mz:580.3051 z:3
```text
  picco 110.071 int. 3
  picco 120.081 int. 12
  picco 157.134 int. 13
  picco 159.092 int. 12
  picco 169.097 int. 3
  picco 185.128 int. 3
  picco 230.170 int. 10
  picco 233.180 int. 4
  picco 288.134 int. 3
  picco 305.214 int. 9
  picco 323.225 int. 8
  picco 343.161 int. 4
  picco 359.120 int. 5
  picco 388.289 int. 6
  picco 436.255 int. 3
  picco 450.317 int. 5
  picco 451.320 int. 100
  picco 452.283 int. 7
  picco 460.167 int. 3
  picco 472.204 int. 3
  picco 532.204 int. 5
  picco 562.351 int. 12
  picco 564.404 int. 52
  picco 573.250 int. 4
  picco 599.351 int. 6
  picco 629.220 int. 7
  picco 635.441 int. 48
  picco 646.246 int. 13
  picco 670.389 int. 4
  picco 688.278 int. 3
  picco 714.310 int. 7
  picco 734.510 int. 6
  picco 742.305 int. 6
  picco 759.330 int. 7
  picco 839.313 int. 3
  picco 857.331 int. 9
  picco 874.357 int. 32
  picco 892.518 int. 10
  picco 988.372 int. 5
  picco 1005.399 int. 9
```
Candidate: WTDENIDMVALK(+304.21), 0.99
Mods: a TMTpro tag on K12
Chemical formula: C71[13C]7H124N16[15N]2O24S
Share of listed intensity explained: 76%
Cleavages seen: 9 of 11
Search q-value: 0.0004
Source protein: Cytoplasmic dynein 1 heavy chain 1 (Dync1h1, P38650)
Residues: 2843-2854
Taxon: Rattus norvegicus
Measured neutral mass: 1737.893 Da
Order not shown by the fragments: W1-T2, D3-E4
Annotation: y1 = 451.32, y2 = 564.40, y3 = 635.44, b7 = 874.36, int. AL-CO = 157.13, b5 = 646.25, immonium W = 159.09, b7-NH3 = 857.33, whole tag = 305.21, b8 = 1005.40, b6 = 759.33, b5-NH3 = 629.22, y4 = 734.51, b6-NH3 = 742.31, b8-NH3 = 988.37, int. DEN = 359.12, b4 = 532.20, int. NID = 343.16, int. TDEN = 460.17, b2 = 288.13, int. DENI = 472.20, int. AL = 185.13

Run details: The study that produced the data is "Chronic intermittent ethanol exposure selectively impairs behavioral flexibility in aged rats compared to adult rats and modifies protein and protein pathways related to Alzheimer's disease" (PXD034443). The specimen is from Rattus norvegicus. Proteolysis was carried out with trypsin. The data come from Q Exactive HF.